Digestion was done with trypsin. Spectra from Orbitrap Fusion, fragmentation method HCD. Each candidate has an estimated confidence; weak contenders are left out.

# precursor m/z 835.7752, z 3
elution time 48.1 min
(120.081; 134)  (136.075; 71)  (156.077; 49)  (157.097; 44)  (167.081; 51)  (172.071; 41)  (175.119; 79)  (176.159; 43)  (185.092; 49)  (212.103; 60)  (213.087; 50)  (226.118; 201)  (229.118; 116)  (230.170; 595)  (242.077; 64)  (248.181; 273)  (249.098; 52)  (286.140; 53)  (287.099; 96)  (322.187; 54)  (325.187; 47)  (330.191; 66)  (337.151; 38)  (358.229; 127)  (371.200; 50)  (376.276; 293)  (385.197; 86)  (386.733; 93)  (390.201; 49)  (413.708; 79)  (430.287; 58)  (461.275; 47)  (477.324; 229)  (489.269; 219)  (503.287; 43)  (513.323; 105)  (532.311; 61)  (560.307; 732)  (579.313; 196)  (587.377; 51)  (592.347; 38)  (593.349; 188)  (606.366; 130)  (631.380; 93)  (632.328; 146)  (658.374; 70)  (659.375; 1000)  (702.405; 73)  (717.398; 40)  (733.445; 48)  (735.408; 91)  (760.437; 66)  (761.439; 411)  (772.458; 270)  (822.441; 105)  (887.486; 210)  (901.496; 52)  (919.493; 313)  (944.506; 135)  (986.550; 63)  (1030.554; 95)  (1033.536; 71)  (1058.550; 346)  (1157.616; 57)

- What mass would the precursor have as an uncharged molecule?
  Computed: 2504.304 Da. Method: (m/z − 1.00728) × 3.

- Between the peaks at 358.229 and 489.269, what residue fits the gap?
  The interval measures 131.040 and matches methionine (M), residue mass 131.040.

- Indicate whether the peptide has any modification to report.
  Yes. To be listed: a TMT 6/10/11-plex tag on the N-terminus and a TMT 6/10/11-plex tag on K20.

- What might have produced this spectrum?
  [TMT6plex]-GAMAVIDGNVMAINPSEETK[TMT6plex] (confident, 99%)

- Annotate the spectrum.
  b5 659.375, b4 560.307, intact tag 230.170, b9 1058.550, y6 919.493, y1 376.276, b6 772.458, y2 477.324, b3 489.269, b7 887.486, b8 944.506, y3 606.366, b2 358.229, int. ID 229.118, y5 822.441, int. DGN 287.099, a9 1030.554, a5 631.380, y4 735.408, y7 1033.536, a4 532.311, int. NP 212.103, b10 1157.616, int. IDG 286.140, int. PS-H2O 167.081, int. PS 185.092, int. INP 325.187, a3 461.275, int. PS-CO 157.097, int. GN 172.071, y4-H2O 717.398